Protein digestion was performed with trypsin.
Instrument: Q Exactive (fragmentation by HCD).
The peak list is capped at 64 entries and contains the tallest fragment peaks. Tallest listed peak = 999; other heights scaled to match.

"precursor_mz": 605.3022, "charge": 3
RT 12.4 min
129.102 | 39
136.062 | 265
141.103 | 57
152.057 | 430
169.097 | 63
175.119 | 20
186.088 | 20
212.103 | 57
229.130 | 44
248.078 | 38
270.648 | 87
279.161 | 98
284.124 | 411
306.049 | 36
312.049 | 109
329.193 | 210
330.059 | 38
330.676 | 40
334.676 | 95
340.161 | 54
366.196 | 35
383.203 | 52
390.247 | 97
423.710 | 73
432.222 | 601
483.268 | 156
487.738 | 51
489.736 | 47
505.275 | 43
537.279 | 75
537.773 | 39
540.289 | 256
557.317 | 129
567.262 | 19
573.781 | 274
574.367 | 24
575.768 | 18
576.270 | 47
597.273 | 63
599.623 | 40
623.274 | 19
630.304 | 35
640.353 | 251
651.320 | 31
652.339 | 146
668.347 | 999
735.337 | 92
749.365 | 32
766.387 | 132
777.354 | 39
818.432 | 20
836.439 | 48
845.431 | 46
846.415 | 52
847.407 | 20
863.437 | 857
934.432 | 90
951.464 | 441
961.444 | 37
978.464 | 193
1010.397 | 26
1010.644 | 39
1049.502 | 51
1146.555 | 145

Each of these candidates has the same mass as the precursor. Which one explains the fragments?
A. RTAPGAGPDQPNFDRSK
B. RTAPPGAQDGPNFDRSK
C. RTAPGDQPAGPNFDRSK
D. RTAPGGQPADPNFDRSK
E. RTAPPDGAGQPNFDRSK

D: RTAPGGQPADPNFDRSK.

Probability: 99%
Fragment ions:
129.102 y1-H2O
141.103 int. AP-CO
169.097 int. AP
186.088 int. GQ
212.103 int. PN
270.648 b6(2+)
284.124 int. PAD
329.193 b3
334.676 b7(2+)
340.161 int. PGGQ
383.203 b8(2+)
390.247 y3
423.710 y7-NH3(2+)
432.222 y7(2+)
483.268 b5
489.736 y8(2+)
505.275 y4
540.289 b6
573.781 y10(2+)
599.623 precursor-NH3(3+)
630.304 int. PNFDR
640.353 a7
651.320 b7-NH3
652.339 y5
668.347 b7
766.387 y6
818.432 b9-H2O
836.439 b9
845.431 y7-H2O
846.415 y7-NH3
863.437 y7
934.432 b10-NH3
951.464 b10
961.444 y8-NH3
978.464 y8
1049.502 y9
1146.555 y10